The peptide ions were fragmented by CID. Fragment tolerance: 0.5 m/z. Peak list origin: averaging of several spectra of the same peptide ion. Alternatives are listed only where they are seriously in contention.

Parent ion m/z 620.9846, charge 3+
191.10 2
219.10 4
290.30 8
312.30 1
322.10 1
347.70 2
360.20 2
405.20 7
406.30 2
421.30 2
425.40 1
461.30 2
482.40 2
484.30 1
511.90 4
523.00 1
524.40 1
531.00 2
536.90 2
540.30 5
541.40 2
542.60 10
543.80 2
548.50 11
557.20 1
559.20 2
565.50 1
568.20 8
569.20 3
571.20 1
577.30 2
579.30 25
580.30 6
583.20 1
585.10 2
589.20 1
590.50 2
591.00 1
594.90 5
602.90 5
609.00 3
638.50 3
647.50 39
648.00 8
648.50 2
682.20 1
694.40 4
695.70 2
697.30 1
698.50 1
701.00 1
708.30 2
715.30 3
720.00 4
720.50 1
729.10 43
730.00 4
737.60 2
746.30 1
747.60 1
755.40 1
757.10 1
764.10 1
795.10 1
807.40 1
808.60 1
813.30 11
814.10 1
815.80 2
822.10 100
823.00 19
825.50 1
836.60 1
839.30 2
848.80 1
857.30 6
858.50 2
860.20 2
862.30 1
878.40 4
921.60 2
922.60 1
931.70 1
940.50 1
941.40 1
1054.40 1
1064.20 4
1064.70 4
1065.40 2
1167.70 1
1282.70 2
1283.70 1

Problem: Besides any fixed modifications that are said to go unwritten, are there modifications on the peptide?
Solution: No modifications to list.

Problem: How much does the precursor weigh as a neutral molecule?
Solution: 1859.932 Da, calculated as (m/z − 1.00728) × 3.

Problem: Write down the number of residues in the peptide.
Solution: Length: 16 residues.

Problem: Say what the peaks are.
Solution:
| m/z | ion |
|---|---|
| 579.30 | y5 |
| 290.30 | y5++ |
| 694.40 | y6 |
| 511.90 | y9++ |
| 647.50 | y12++ |
| 729.10 | y13++ |
| 822.10 | y14++ |
| 548.50 | y14+++ |
| 857.30 | y15++ |
| 219.10 | b2 |
| 405.20 | b3 |
| 568.20 | b4 |
| 839.30 | b7 |
| 638.50 | y12-H2O++ |
| 720.00 | y13-H2O++ |
| 191.10 | a2 |
| 540.30 | a4 |
| 542.60 | y14-H2O+++ or y14-NH3+++ |
| 813.30 | y14-NH3++ or y14-H2O++ |
| 406.30 | b3 isotope |
| 569.20 | b4 isotope |
| 580.30 | y5 isotope |

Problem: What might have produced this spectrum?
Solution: FAWYGTLTNIDPGIHR
Reliability: high, 99%

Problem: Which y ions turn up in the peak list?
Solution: y5, y6, y9, y12, y13, y14 and y15.

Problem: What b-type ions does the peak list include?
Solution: b2, b3, b4 and b7.

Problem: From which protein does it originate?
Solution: Cell wall alpha-1,3-glucan synthase ags1 (ags1, Q9USK8), residues 802 to 817.

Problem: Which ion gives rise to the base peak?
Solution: m/z: 822.10 | Ion: y14++ | Description: the last 14 residues (WYGTLTNIDPGIHR), charge 2+